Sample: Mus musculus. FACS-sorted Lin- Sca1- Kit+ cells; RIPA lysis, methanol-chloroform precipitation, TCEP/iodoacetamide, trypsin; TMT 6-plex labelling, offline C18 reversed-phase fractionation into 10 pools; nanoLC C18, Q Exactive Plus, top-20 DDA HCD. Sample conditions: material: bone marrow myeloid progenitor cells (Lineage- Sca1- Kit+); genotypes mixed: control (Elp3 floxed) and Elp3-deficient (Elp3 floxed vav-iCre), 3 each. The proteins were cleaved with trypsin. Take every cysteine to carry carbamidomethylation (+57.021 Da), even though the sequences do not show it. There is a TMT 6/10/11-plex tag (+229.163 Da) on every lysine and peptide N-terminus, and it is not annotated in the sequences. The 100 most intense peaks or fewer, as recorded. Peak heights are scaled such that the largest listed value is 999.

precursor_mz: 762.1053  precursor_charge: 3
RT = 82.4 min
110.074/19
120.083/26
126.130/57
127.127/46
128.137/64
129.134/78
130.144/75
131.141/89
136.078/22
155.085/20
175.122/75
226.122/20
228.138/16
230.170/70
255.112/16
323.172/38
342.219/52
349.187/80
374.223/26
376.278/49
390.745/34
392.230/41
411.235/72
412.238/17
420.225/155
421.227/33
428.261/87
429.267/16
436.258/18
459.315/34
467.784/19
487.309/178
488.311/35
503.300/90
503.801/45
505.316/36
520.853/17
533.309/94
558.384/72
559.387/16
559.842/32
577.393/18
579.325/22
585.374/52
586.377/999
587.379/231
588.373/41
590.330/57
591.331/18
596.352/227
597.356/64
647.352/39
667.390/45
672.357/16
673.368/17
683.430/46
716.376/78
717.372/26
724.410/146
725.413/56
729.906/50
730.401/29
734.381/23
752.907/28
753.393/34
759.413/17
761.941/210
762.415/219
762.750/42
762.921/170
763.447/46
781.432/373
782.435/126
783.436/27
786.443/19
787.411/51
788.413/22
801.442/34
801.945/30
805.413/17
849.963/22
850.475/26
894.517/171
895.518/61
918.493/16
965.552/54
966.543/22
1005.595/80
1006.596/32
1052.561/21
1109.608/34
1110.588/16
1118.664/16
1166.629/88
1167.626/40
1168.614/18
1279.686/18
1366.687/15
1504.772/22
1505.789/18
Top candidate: GSLVPPPGALGGSALGGAPAPGVR - 99%
PTMs: only the fixed ones | Elemental formula: C99[13C]4H171N28[15N]O29 | Calculated mass: 2283.2902 Da | Matched intensity: 69% | Backbone bonds with an ion: 16 of 23 | Protein match: MAP kinase-activated protein kinase 3 (Mapkapk3, Q3UMW7) | Taxon: Mus musculus | Neutral mass: 2283.294 Da | Stretches of unproven order: G1-S2, P7-A9, G12-S13, P19-A20, P21-V23
Ions assigned:
* 126.13 = reporter ion
* 127.13 = reporter ion
* 128.14 = reporter ion
* 129.13 = reporter ion
* 130.14 = reporter ion
* 131.14 = reporter ion
* 175.12 = y1
* 230.17 = whole tag
* 323.17 = int PPGA
* 349.19 = int PPPG
* 374.22 = b2
* 411.24 = y4-NH3
* 412.24 = y4-NH3 isotope
* 420.23 = int PPPGA
* 421.23 = int PPPGA isotope
* 428.26 = y4
* 429.27 = y4 isotope
* 436.26 = int PPGAL
* 459.32 = a3
* 487.31 = b3
* 488.31 = b3 isotope
* 533.31 = int PPPGAL
* 558.38 = a4
* 559.39 = a4 isotope
* 579.33 = y6-NH3
* 586.38 = b4
* 587.38 = b4 isotope
* 596.35 = y6
* 597.36 = y6 isotope
* 667.39 = y7
* 683.43 = b5
* 724.41 = y8
* 725.41 = y8 isotope
* 752.91 = y18++
* 781.43 = y9
* 782.44 = y9 isotope
* 783.44 = y9 2nd isotope
* 801.44 = y19++
* 801.95 = y19++ isotope
* 849.96 = y20++
* 894.52 = y10
* 895.52 = y10 isotope
* 965.55 = y11
* 1005.60 = b9
* 1006.60 = b9 isotope
* 1109.61 = y13
* 1166.63 = y14
* 1167.63 = y14 isotope